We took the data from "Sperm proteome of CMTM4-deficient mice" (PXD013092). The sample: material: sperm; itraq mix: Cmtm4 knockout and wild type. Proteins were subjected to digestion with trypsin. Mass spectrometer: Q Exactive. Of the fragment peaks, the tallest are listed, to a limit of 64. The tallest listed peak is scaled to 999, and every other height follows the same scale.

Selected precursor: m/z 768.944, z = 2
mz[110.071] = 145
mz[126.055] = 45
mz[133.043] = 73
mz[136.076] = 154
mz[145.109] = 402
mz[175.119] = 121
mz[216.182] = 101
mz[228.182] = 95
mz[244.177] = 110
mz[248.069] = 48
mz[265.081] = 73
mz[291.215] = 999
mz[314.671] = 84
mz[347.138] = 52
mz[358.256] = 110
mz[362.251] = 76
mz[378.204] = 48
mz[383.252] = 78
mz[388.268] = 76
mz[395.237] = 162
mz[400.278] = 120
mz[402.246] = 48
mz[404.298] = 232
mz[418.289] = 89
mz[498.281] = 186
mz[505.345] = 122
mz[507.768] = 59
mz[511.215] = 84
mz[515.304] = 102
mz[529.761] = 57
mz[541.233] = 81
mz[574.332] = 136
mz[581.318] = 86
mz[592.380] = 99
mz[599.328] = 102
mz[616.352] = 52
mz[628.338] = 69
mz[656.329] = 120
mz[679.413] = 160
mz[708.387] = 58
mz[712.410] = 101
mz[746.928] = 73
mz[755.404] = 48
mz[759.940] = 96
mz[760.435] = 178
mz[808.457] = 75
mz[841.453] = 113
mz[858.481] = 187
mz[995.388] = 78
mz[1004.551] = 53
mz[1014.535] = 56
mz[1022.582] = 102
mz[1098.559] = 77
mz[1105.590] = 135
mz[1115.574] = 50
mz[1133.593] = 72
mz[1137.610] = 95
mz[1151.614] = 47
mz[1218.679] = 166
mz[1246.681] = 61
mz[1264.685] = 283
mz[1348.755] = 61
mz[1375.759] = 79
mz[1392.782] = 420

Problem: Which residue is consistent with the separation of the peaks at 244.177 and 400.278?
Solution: For a gap of 156.101, the match is arginine (R), with residue mass 156.101.

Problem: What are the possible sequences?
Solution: [iTRAQ4plex]-VRDTLESSTLK[iTRAQ4plex] (99%)

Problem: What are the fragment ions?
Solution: intact tag = 145.109; a1 = 216.182; b1 = 244.177; y1 = 291.215; b2-NH3 = 383.252; b2 = 400.278; y2 = 404.298; b3-NH3 = 498.281; y3 = 505.345; b8-H2O 2+ = 507.768; b3 = 515.304; y4 = 592.380; b4-NH3 = 599.328; b4 = 616.352; y5 = 679.413; b5-NH3 = 712.410; p-H2O 2+ = 759.940; p-NH3 2+ = 760.435; y6 = 808.457; b6-NH3 = 841.453; b6 = 858.481; b8-H2O = 1014.535; y8 = 1022.582; a9 = 1105.590; b9-H2O = 1115.574; b9 = 1133.593; y9 = 1137.610; a10 = 1218.679; b10 = 1246.681